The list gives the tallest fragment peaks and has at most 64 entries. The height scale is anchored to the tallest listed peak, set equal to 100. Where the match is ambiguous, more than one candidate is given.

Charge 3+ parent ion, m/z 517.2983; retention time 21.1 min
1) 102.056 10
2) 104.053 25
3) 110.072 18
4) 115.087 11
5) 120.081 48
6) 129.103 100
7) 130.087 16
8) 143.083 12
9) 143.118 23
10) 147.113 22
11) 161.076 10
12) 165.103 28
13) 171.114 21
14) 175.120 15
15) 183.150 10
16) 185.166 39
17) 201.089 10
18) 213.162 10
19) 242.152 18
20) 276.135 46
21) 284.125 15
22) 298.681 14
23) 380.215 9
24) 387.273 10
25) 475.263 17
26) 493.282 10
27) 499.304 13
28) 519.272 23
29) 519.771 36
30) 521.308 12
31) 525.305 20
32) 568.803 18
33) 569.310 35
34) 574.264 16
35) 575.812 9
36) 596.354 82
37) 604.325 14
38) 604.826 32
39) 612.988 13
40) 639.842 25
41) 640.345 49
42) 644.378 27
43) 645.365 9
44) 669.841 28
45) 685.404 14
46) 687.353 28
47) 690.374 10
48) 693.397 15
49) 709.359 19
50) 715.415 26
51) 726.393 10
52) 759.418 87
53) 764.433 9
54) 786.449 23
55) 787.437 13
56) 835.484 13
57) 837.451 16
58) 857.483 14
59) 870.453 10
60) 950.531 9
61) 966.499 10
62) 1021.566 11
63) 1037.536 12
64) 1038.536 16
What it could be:
* KIPGEPAAAAQELVR [0.99]
Precursor mass error: +6.9 ppm
Explained intensity: 13%
Bond coverage: 7 of 14
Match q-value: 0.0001
Protein match: Electron transfer flavoprotein subunit beta (DEACI_0459, A0A8S0X370)
Protein's organism: Acididesulfobacillus acetoxydans
Peak labels: {"y1+": 175.120, "y3+": 387.273, "y5+": 644.378, "y6+": 715.415, "y7+": 786.449, "y8+": 857.483, "b5+": 525.305, "b7+": 693.397, "b8+": 764.433, "y11-H2O++": 568.803, "imm E": 102.056}
Likely co-fragmented peptide: MNKAELVAAVAEKTDMSKK (4+, m/z 516.78): y1+ 147.113, y4+ 493.282, b5+ 574.264, b6+ 687.353, y6+ 709.359, y7+ 837.451, y8+ 966.499, y9+ 1037.536

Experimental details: Organism(s): Acididesulfobacillus acetoxydans. Sample details: strain: DSM 29876; material: cells; medium: anoxic basal medium with glycerol and yeast extract; time: mid-exponential phase; treatment: sulfate as electron acceptor (20 mM sulfate). Proteins were digested with trypsin. The instrument was Orbitrap Exploris 480, and the fragmentation method was HCD.